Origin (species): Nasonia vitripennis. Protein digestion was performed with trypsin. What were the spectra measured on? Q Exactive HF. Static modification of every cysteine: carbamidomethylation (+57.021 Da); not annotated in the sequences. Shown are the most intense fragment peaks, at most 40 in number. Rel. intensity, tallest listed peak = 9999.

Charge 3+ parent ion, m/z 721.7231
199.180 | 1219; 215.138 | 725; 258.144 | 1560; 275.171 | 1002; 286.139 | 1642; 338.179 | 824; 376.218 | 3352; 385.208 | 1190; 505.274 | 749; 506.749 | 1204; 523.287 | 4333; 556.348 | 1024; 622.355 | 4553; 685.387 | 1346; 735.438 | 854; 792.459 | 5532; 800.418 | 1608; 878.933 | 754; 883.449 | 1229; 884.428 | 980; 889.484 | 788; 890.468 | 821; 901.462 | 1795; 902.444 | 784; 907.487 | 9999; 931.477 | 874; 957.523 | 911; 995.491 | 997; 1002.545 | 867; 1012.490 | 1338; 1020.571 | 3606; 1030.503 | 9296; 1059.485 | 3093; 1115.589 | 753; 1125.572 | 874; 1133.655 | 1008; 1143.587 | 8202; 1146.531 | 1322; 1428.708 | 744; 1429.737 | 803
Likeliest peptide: KLGGTVEDTELIDGIVFTQK [almost certain, 99%]
Modified residues: none; Elemental formula: C96H159N23O33; Monoisotopic mass: 2162.1471 Da; Share of listed intensity explained: 84%; Source protein: T-complex protein 1 subunit delta (100118805, A0A7M7G3I7); Residues: 203-222; Observed mass: 2162.147 Da; Order not shown by the fragments: K1-V6, Q19-K20
Peak identities:
275.171,y2
376.218,y3
523.287,y4
622.355,y5
735.438,y6
792.459,y7
907.487,y8
1020.571,y9
1133.655,y10
556.348,b6
685.387,b7
800.418,b8
901.462,b9
1030.503,b10
1143.587,b11
1428.708,b14
258.144,y2-NH3
505.274,y4-H2O
889.484,y8-H2O
890.468,y8-NH3
883.449,b9-H2O
884.428,b9-NH3
1012.490,b10-H2O
506.749,b10-H2O^2+
1125.572,b11-H2O
1115.589,a11
286.139,internal IDG
385.208,internal DGIV